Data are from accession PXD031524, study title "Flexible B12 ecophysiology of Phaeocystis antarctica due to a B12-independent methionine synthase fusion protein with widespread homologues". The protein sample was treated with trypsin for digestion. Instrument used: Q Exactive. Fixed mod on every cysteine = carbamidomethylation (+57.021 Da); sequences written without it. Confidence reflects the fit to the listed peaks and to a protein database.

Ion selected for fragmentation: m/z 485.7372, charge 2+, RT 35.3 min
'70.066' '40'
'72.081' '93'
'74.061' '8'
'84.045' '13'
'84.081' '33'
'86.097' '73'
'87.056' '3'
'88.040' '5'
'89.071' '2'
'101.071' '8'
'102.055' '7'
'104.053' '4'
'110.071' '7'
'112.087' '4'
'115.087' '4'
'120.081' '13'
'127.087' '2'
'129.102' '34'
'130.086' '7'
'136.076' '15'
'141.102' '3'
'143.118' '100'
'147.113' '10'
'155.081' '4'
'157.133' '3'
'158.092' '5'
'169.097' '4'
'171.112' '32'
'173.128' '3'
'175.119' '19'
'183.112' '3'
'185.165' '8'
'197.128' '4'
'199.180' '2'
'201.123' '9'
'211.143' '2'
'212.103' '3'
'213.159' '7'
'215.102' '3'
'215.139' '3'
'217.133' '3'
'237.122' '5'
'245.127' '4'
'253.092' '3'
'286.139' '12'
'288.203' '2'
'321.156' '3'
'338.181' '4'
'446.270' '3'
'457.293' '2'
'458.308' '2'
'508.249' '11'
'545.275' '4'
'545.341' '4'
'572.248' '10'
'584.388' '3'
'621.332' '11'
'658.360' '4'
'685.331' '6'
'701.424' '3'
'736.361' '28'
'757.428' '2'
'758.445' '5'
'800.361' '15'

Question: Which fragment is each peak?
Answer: 72.081 (V immonium) | 86.097 (L/I immonium) | 88.040 (D immonium) | 104.053 (M immonium) | 112.087 (R-17 immonium) | 136.076 (Y immonium) | 143.118 (a2) | 158.092 (y1-17) | 171.112 (b2) | 173.128 (internal-LS-28) | 175.119 (y1) | 183.112 (internal-LS-18) | 201.123 (internal-LS) | 215.102 (internal-VD) | 286.139 (b3) | 321.156 (y2-17) | 338.181 (y2) | 508.249 (y4-64) | 572.248 (y4) | 621.332 (y5-64) | 685.331 (y5) | 736.361 (y6-64) | 800.361 (y6)

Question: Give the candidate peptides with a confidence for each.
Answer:
1. AVDLSM[Oxidation]YR | 0.99

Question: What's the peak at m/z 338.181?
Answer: The peak at m/z 338.181 is y2: the last 2 residues (YR), charge 1+.

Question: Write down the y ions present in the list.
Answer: y1, y2, y4, y5 and y6.